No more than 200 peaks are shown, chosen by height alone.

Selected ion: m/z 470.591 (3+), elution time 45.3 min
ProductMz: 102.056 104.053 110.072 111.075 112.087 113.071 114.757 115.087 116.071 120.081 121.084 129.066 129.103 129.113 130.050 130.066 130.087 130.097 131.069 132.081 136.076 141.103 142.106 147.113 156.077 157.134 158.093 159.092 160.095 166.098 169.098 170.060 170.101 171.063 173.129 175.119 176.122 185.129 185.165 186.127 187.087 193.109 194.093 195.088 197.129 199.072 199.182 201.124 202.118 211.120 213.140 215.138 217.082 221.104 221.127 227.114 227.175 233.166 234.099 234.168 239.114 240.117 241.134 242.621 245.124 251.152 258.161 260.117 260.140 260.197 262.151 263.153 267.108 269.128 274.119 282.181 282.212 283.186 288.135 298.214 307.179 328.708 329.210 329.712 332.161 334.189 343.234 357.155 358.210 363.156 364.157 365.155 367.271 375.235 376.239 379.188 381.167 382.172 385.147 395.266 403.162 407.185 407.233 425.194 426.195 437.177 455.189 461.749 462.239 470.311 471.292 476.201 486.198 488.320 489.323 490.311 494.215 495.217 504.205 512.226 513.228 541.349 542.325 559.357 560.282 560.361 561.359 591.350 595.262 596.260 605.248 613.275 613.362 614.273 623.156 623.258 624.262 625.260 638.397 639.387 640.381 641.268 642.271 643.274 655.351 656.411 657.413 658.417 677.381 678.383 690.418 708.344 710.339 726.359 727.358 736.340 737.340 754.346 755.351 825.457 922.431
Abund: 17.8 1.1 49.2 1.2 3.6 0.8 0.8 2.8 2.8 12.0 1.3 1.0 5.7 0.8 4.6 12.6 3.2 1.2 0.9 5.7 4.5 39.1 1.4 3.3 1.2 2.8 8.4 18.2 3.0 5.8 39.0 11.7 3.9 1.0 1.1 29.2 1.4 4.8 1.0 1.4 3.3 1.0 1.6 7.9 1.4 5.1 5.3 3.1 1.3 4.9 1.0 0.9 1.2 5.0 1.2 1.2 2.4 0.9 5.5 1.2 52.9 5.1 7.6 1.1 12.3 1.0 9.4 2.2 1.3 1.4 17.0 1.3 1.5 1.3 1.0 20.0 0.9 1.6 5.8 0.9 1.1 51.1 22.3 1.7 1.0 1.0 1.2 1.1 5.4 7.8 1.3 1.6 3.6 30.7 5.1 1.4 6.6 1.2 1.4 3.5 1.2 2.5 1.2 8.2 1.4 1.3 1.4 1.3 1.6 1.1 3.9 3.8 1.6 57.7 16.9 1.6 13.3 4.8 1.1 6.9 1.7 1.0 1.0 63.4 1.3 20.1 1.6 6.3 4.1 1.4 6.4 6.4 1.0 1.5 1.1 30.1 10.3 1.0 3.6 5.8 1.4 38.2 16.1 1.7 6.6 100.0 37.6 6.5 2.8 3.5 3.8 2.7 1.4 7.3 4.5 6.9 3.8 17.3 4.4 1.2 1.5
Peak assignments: y1 +R = 175.12; y2 +S = 262.15; y3 +L = 375.24; y4 +L = 488.32; y5 +A = 559.36; y6 +P = 656.41; y6^2 = 328.71; b2 +HT = 239.11; b3 +W = 425.19; b4 +S = 512.23; b5 +E = 641.27; b6 +L = 754.35; y1-NH3 = 158.09; y2-NH3 = 245.12; y3-NH3 = 358.21; y4-H2O = 470.31; y5-H2O = 541.35; y5-NH3 = 542.33; y6-H2O = 638.40; y6-NH3 = 639.39; b2-H2O = 221.10; b3-H2O = 407.19; b4-H2O = 494.22; b5-H2O = 623.26; b6-H2O = 736.34; a2 = 211.12; a5 = 613.28; a6 = 726.36; int PA-CO = 141.10; int AL-CO = 157.13; int PA = 169.10; int LS-CO = 173.13; int AL = 185.13; int SE-H2O = 199.07; int LL-CO = 199.18; int LS = 201.12; int SE = 217.08; int LL = 227.18; int TW-CO = 260.14; int WS = 274.12; int LPA = 282.18; int TW = 288.14; int ALL = 298.21; int LPAL = 395.27; int WSE = 403.16; int TWSE = 504.21; immonium E = 102.06; immonium H = 110.07; immonium R-NH3 = 112.09; immonium R = 129.11; immonium W = 159.09; immonium H isotope = 111.08; int PA-CO isotope = 142.11; immonium W isotope = 160.10; int PA isotope = 170.10; y1 isotope = 176.12; b2 isotope = 240.12; y2 isotope = 263.15; int LPA isotope = 283.19; y6^2 isotope = 329.21; y6^2 2nd isotope = 329.71; y3 isotope = 376.24; b3 isotope = 426.20; y4 isotope = 489.32; b4-H2O isotope = 495.22; b4 isotope = 513.23; y5 isotope = 560.36; y5 2nd isotope = 561.36; b5-H2O isotope = 624.26; b5 isotope = 642.27; b5 2nd isotope = 643.27; y6 isotope = 657.41; y6 2nd isotope = 658.42; a6 isotope = 727.36; b6-H2O isotope = 737.34; b6 isotope = 755.35
Peptide call: HTWSELPALLSR (99%)
PTMs: none; Molecular formula: C64H100N18O18; Theoretical neutral mass: 1408.7463 Da; Explained intensity: 81%; Cleavages seen: 10 of 11; Protein: Ectonucleoside triphosphate diphosphohydrolase 3 (Entpd3, Q8BFW6); Position in protein: 401-412; Neutral mass: 1408.751 Da; Order taken from the database: H1-T2

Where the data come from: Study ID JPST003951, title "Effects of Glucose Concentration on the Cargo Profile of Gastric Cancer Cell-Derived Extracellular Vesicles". The origin of the sample is Mus musculus. Sample details: strain: GAN-KP gastric cancer cells; material: extracellular vesicles from conditioned medium. Digestion: trypsin. The peptides were measured on Q Exactive.